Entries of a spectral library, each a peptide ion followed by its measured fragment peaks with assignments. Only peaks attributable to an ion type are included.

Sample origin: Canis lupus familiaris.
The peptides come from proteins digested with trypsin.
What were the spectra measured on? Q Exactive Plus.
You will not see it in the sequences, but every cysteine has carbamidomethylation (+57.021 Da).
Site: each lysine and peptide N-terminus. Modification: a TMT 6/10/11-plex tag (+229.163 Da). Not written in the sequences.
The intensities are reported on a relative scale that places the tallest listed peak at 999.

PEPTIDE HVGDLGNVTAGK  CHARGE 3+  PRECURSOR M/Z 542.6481
(110.0714,299) <immonium H>,
(145.0968,155) <TA-CO internal>,
(172.0710,57) <GN internal>,
(173.0921,62) <TA internal>,
(183.1128,39) <VT-H2O internal>,
(201.1227,62) <VT internal>,
(230.1697,999) <whole tag>,
(262.1623,72) <b3++>,
(319.6760,672) <b4++>,
(339.2346,67) <a1>,
(367.2283,393) <b1>,
(376.2791,363) <y1>,
(395.7271,37) <b6-H2O++>,
(404.7283,423) <b6++>,
(433.2963,767) <y2>,
(438.3060,36) <a2>,
(461.7498,337) <b7++>,
(466.2963,155) <b2>,
(504.3336,643) <y3>,
(511.2841,65) <b8++>,
(523.3174,72) <b3>,
(587.3721,60) <y4-H2O>,
(605.3804,677) <y4>,
(638.3448,594) <b4>,
(704.4549,52) <y5>,
(751.4316,92) <b5>,
(808.4502,209) <b6>,
(922.4918,283) <b7>
ID confidence: high

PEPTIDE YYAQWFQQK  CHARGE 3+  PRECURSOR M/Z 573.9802
(101.0713,136) <immonium Q>,
(120.0809,928) <immonium F>,
(136.0755,135) <immonium Y>,
(159.0916,999) <immonium W>,
(230.1700,869) <whole tag>,
(257.1239,42) <QQ internal>,
(276.1342,47) <FQ internal>,
(365.2383,67) <a1>,
(376.2754,704) <y1>,
(393.2322,183) <b1>,
(486.3225,40) <y2-H2O>,
(487.3082,92) <y2-NH3>,
(504.3340,313) <y2>,
(528.3034,41) <a2>,
(556.2975,260) <b2>,
(599.3364,45) <a3>,
(614.3793,41) <y3-H2O>,
(615.3672,167) <y3-NH3>,
(627.3353,311) <b3>,
(632.3923,210) <y3>,
(727.3956,117) <a4>,
(755.3915,537) <b4>,
(779.4620,75) <y4>,
(913.4796,49) <a5>,
(941.4674,86) <b5>
ID confidence: high